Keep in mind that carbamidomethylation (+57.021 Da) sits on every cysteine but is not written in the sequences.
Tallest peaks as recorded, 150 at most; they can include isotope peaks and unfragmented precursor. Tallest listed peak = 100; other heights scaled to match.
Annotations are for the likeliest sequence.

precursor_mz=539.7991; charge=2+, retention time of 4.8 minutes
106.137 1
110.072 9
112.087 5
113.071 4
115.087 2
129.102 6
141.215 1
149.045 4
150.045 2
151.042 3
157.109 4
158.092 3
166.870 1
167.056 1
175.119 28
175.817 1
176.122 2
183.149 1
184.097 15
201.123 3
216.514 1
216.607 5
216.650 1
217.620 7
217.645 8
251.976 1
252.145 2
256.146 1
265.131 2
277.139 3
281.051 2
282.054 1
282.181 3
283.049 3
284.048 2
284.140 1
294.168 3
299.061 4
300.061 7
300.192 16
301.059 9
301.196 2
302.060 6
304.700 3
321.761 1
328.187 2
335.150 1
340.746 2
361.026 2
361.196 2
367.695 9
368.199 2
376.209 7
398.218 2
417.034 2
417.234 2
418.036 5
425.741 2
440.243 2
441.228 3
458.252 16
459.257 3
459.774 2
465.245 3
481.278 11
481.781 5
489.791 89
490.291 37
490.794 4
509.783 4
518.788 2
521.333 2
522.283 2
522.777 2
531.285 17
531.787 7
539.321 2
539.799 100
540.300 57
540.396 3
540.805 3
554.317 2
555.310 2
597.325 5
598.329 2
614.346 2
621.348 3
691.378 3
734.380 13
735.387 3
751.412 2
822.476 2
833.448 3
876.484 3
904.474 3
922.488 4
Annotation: y1 +R 175.12; y2 +W 361.20; y3 +P 458.25; y4 +R 614.35; y5 +H 751.41; y5++ 376.21; y6++ +V 425.74; b2 +K[+100.0160]V 328.19; b3 +H 465.25; b4 +R 621.35; b6 +PW 904.47; y1-H2O 157.11; y1-NH3 158.09; y3-H2O 440.24; y3-NH3 441.23; y4-NH3 597.33; y5-NH3 734.38; y5-NH3++ 367.70; y6-NH3 833.45; y6-NH3++ 417.23; a1 201.12; a2 300.19; a6 876.48; precursor-NH3++ 531.29; precursor++ 539.80; internal VHRP 490.29; imm H 110.07; imm R-NH3 112.09; y1 isotope 176.12; a2 isotope 301.20; y5-NH3++ isotope 368.20; y3 isotope 459.26; precursor-NH3++ isotope 531.79; precursor++ isotope 540.30; precursor++ 2nd isotope 540.81; y4-NH3 isotope 598.33; y5-NH3 isotope 735.39
Best candidate: K[+100.0160]VHRPWR, almost certain, 99%
Mods: succinylation on K1; Theoretical neutral mass: 1077.5832 Da; Error: +0.4 ppm; Share of listed intensity explained: 58%; Cleavages seen: 6 of 6; Protein's organism: Mus musculus; Residues the ladder does not order: none

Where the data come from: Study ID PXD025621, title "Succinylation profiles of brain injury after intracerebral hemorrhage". The sample was prepared from Mus musculus. Proteolysis was carried out with trypsin. Mass spectrometer Q Exactive HF, fragmentation HCD.